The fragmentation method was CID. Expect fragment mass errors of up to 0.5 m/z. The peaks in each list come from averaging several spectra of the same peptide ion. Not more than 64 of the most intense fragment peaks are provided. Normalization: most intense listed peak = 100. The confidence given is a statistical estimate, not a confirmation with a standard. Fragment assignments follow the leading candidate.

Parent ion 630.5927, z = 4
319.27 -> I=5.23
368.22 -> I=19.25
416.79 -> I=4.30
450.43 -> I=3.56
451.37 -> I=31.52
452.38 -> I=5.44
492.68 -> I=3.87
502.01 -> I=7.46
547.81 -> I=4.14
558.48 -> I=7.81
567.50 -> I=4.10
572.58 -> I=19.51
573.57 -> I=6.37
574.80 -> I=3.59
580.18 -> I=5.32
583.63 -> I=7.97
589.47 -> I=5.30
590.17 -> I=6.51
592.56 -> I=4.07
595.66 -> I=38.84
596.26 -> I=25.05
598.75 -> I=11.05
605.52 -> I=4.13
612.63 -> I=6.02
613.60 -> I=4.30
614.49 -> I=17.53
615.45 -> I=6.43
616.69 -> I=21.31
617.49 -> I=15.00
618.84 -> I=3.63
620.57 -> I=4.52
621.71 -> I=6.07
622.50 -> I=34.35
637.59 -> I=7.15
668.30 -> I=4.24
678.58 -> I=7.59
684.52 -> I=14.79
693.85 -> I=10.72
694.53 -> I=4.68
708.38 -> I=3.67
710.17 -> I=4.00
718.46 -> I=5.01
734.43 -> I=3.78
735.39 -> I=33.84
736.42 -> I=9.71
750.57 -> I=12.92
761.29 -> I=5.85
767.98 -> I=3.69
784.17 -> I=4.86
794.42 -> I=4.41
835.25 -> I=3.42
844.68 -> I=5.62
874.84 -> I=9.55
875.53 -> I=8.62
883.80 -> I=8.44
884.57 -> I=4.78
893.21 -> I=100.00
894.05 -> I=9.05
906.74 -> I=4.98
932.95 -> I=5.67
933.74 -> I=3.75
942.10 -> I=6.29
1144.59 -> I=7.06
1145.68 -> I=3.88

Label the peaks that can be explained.
893.21,y13++
622.50,b3
735.39,b4
451.37,y1
368.22,b4++
750.57,y10++
693.85,y9++
736.42,b4 isotope
637.59,y2
942.10,b15++
844.68,y12++
452.38,y1 isotope
567.50,b8++
708.38,y3

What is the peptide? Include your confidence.
(+304.21)-STELPSTLDSTFVEAWK(+304.21)
Posterior probability: 99%

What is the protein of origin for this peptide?
ATP synthase subunit delta', mitochondrial (At5g47030, Q96252), residues 27 to 43.

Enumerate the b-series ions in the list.
b3, b4, b8 and b15.

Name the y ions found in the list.
y1, y2, y3, y9, y10, y12 and y13.

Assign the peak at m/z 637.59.
For m/z 637.59, the assignment is y2: the last 2 residues (WK), charge 1+.